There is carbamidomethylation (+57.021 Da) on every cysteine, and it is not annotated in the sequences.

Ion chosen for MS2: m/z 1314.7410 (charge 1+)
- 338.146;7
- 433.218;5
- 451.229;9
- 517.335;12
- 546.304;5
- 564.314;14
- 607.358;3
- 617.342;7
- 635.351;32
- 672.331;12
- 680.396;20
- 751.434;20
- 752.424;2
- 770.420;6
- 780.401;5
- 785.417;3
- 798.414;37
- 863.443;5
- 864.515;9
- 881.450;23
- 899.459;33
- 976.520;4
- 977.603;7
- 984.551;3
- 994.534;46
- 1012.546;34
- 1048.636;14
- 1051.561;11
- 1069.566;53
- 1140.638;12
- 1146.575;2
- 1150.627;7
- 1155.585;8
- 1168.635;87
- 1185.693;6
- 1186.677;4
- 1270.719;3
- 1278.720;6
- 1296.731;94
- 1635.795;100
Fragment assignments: 517.335 is y5+; 680.396 is y6+ +Y; 751.434 is y7+ +A; 864.515 is y8+ +L; 977.603 is y9+ +L; 1048.636 is y10+ +A; 1185.693 is y11+ +H; 338.146 is b3+ +EHA; 451.229 is b4+ +L; 564.314 is b5+ +L; 635.351 is b6+ +A; 798.414 is b7+ +Y; 899.459 is b8+ +T; 1012.546 is b9+ +L; 1069.566 is b10+ +G; 1168.635 is b11+ +V; 617.342 is b6-H2O+; 780.401 is b7-H2O+; 881.450 is b8-H2O+; 994.534 is b9-H2O+; 1051.561 is b10-H2O+; 1150.627 is b11-H2O+; 607.358 is a6+; 770.420 is a7+; 984.551 is a9+; 1140.638 is a11+; 1296.731 is precursor-H2O+
Call: EHALLAYTLGVK - very strong
Monoisotopic mass: 1313.7343 Da
Mass error: -0.5 ppm
Explained intensity: 79%
Measured neutral mass: 1313.734 Da

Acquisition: Species sampled: Nematostella vectensis. The protease here was trypsin. Recorded on Q Exactive. Multiply charged fragments may be listed at their singly charged m/z, since the data were charge-deconvoluted.